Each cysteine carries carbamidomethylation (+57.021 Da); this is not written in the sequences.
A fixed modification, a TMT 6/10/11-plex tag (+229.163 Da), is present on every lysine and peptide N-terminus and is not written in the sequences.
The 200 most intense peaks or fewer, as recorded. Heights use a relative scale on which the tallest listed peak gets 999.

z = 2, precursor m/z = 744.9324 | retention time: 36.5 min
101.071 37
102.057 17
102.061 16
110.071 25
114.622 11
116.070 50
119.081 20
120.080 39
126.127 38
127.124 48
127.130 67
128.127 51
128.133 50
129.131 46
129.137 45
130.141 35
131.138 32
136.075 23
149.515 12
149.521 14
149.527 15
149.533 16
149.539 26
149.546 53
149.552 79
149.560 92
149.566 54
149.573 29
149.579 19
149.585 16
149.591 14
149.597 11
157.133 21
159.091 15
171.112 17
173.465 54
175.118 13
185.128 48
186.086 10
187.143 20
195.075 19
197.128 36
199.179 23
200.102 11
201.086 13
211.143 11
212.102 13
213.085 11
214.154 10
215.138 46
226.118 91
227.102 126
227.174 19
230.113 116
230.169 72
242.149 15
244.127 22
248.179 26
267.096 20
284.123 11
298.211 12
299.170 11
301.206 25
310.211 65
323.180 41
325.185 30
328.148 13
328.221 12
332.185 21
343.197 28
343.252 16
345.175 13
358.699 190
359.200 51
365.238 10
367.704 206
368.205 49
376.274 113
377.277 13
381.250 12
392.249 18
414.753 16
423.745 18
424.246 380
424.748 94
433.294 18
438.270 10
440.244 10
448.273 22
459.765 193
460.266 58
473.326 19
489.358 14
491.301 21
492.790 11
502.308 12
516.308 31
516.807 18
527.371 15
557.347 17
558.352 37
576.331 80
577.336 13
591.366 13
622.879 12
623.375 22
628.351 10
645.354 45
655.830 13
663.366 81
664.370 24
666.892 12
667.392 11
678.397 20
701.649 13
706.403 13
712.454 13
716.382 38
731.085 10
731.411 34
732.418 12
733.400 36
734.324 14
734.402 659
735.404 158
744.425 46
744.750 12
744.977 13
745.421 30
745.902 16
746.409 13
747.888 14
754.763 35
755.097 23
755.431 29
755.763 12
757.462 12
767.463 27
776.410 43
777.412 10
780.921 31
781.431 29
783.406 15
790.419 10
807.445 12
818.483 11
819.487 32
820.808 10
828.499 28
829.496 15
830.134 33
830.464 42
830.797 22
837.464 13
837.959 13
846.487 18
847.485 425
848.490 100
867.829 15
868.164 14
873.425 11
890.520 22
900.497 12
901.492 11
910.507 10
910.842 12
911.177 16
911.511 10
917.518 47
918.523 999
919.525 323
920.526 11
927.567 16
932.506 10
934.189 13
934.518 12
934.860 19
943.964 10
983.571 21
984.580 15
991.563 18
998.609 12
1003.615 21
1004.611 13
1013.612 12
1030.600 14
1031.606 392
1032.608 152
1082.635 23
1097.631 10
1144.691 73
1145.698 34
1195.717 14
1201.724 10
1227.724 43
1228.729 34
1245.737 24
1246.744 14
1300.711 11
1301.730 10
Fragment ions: 101.071 Q immonium, 116.070 y1+, 120.080 F immonium, 126.127 tag reporter, 127.124 tag reporter, 127.130 tag reporter, 128.127 tag reporter, 128.133 tag reporter, 129.131 tag reporter, 129.137 tag reporter, 130.141 tag reporter, 131.138 tag reporter, 157.133 AL-CO internal, 185.128 AL internal, 187.143 LT-CO internal, 197.128 LT-H2O internal, 199.179 LL-CO internal, 212.102 TQ-H2O internal, 215.138 LT internal, 226.118 y2-H2O+, 227.102 y2-NH3+, 227.174 LL internal, 230.113 TQ internal, 230.169 cleaved tag, 244.127 y2+, 298.211 LAL internal, 301.206 b1+, 310.211 LLT-H2O internal, 325.185 LTQ-H2O internal, 328.148 y3-NH3+, 328.221 LLT internal, 343.197 LTQ internal, 345.175 y3+, 440.244 y4-H2O+, 448.273 b2+, 576.331 b3+, 577.336 b3+ iso1, 645.354 b4-H2O+, 663.366 b4+, 664.370 b4+ iso1, 706.403 a5+, 734.402 b5+, 735.404 b5+ iso1, 819.487 a6+, 830.464 b6-NH3+, 847.485 b6+, 848.490 b6+ iso1, 918.523 b7+, 919.525 b7+ iso1, 920.526 b7+ iso2, 1003.615 a8+, 1004.611 a8+ iso1, 1031.606 b8+, 1032.608 b8+ iso1, 1144.691 b9+, 1145.698 b9+ iso1, 1227.724 b10-H2O+, 1228.729 b10-H2O+ iso1, 1245.737 b10+, 1246.744 b10+ iso1
Sequences that fit:
* AFQSALALLTQP | 0.99
Modified residues: only the fixed ones | Precursor error: -3.2 ppm | Matched intensity: 58% | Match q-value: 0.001 | Protein match: Uncharacterized protein (CTHT_0060330, G0SF03) | Position in protein: 141-152

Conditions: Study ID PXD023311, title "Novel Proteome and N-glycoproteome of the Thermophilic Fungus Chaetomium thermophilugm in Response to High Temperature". Origin (species): Thermochaetoides thermophila. Conditions of this sample: strain: CGMCC 3.17990; material: mycelium; medium: CCM medium; time: 3 days growth; temperature: 30, 50 and 55 °C mixed in one TMT set; fraction: 12. Protease used: trypsin. Which instrument and fragmentation? Q Exactive Plus and HCD.